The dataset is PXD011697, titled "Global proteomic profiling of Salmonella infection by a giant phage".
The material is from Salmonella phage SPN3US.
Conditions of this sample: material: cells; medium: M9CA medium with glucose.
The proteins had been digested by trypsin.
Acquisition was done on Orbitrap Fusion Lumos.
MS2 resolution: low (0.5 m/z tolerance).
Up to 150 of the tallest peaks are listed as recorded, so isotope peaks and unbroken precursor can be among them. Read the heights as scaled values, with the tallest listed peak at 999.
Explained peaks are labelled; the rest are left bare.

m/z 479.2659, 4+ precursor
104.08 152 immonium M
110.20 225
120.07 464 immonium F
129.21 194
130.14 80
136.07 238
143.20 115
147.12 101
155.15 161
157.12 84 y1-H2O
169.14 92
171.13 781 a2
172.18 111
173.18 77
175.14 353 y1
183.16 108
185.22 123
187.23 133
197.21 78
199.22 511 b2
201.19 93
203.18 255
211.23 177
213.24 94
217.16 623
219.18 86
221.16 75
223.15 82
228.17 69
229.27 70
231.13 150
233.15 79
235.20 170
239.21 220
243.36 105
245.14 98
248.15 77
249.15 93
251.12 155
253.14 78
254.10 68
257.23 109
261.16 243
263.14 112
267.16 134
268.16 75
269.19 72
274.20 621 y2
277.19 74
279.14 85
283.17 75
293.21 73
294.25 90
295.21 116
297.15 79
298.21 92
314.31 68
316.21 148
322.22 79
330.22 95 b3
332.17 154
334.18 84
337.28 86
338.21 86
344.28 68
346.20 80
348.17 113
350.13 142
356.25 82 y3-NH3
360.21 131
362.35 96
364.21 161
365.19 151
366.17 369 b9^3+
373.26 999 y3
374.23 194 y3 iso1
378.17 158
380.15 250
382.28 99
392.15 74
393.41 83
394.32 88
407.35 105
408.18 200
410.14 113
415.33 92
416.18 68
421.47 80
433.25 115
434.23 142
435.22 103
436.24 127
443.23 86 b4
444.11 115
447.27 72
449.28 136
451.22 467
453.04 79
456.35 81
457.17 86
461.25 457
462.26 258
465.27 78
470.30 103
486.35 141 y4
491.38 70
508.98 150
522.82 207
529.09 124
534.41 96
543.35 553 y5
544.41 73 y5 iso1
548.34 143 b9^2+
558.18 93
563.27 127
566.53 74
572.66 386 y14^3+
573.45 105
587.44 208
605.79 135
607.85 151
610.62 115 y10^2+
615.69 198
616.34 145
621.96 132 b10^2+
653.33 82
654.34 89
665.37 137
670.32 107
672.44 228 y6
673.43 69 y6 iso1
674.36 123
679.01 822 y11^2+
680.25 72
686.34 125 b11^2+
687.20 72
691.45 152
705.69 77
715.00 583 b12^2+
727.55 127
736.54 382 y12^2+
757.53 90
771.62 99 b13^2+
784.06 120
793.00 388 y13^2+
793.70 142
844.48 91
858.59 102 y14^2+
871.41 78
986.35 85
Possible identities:
- VVMLDHRPFFEGLVVR (confident, 99%)
Molecular formula: C89H140N24O21S
Calculated mass: 1913.0346 Da
Error: -0.0 ppm
Matched intensity: 38%
Backbone bonds with an ion: 12 of 15
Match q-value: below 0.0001
Source protein: Uncharacterized protein (SPN3US_0169, G5DER2)
Taxon: Salmonella phage
Precursor neutral mass: 1913.034 Da
Order not fixed by the main ion series: R7-F9